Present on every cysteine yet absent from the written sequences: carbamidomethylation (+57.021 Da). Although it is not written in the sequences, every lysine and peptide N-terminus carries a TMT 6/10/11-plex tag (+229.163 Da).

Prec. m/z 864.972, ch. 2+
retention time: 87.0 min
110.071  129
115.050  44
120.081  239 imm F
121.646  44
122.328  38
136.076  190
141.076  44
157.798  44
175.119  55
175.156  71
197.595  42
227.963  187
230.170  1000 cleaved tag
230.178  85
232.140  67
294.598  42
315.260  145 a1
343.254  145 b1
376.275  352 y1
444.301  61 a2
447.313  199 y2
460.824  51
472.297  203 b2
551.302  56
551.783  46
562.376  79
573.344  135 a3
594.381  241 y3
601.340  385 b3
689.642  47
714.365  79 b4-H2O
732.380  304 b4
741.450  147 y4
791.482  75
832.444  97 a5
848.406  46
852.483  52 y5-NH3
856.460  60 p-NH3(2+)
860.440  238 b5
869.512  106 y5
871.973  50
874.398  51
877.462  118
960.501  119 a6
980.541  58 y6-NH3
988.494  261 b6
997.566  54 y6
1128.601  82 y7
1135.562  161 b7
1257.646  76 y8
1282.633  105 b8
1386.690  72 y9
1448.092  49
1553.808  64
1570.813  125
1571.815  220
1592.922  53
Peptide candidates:
1) LEEMQQFFAK	99%
Elemental formula: C74[13C]8H127N15[15N]2O21S; Calculated monoisotopic mass: 1727.9322 Da; Explained intensity: 70%; Cleavages seen: 9 of 9; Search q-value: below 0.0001; Measured neutral mass: 1727.929 Da

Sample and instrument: Taxon: Drosophila melanogaster. Sample details: material: embryos; time: 18-24 h after egg laying; extract: anti-HA immunoprecipitation; mixed conditions: BRWD3-HA IP and Oregon-R control IP, 3 replicates each. Proteolysis: trypsin. Which instrument and fragmentation? Orbitrap Fusion and HCD.